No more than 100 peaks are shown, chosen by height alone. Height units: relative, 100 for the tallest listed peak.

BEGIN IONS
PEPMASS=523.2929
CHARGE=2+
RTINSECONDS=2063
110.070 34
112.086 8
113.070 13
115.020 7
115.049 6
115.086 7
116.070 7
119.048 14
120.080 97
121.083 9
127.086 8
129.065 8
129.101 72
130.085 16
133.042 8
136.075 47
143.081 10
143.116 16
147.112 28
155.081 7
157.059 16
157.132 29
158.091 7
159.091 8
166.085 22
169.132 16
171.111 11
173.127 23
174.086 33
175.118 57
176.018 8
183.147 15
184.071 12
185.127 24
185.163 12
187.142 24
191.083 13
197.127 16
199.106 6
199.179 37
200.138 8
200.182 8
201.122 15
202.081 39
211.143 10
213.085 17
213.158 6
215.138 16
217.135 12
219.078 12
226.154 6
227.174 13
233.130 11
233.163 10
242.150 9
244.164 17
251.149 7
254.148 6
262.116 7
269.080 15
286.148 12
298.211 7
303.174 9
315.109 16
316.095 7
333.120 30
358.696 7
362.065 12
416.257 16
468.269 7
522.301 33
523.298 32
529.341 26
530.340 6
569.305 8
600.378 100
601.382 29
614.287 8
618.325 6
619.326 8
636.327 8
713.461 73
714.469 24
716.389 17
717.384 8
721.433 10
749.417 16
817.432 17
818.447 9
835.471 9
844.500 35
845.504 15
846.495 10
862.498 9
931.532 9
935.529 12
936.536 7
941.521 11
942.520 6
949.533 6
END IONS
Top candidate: NSMIALIQR (prob. 0.99)
Modifications: none
Monoisotopic mass: 1044.5750 Da
Precursor mass error: -3.6 ppm
Intensity explained: 33%
Cleavages seen: 8 of 8
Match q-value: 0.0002
Neutral mass: 1044.571 Da
Matched peaks: 175.118 y1 +R, 303.174 y2 +Q, 416.257 y3 +I, 529.341 y4 +L, 600.378 y5 +A, 713.461 y6 +I, 844.500 y7 +M, 931.532 y8 +S, 202.081 b2 +NS, 333.120 b3 +M, 158.091 y1-NH3, 286.148 y2-NH3, 184.071 b2-H2O, 315.109 b3-H2O, 316.095 b3-NH3, 174.086 a2, 298.211 int(IAL), 112.086 imm. R-NH3, 530.340 y4 13C, 601.382 y5 13C, 714.469 y6 13C, 845.504 y7 13C

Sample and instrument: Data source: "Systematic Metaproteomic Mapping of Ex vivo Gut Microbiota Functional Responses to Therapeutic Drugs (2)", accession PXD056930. Proteins were cut into peptides with trypsin. How were the spectra acquired? On Orbitrap Exploris 480, using HCD.